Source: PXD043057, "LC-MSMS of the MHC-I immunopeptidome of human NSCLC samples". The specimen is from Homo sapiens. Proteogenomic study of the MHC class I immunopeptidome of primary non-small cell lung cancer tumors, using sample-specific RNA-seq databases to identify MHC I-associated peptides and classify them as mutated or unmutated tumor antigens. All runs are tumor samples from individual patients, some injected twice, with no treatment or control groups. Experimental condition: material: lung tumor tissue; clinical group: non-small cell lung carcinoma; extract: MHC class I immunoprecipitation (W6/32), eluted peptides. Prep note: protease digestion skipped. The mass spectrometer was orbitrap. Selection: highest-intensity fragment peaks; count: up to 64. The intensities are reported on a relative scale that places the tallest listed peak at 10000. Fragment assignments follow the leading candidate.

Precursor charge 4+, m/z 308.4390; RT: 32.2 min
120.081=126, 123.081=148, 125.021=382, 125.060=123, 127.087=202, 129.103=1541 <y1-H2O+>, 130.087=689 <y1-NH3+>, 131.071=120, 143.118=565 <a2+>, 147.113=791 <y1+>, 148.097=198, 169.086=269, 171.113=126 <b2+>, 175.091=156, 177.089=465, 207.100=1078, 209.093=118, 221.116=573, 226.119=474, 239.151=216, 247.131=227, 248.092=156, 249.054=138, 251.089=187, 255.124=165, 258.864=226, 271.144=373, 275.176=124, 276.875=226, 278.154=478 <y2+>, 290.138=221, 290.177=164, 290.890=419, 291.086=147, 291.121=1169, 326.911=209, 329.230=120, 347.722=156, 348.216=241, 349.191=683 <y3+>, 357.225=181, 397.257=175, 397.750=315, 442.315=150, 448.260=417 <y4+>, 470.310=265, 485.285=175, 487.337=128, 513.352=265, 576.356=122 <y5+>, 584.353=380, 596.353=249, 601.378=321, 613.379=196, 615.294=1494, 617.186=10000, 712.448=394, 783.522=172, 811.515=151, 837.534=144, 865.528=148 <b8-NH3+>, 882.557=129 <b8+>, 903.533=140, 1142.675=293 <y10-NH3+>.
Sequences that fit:
  AVRTLNKVAMK - probable
Modifications: none
Theoretical neutral mass: 1229.7278 Da
Explained intensity: 20%
Bond coverage: 6 of 10
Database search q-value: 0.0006
Precursor neutral mass: 1229.727 Da
Order not shown by the fragments: A1-V2, R3-N6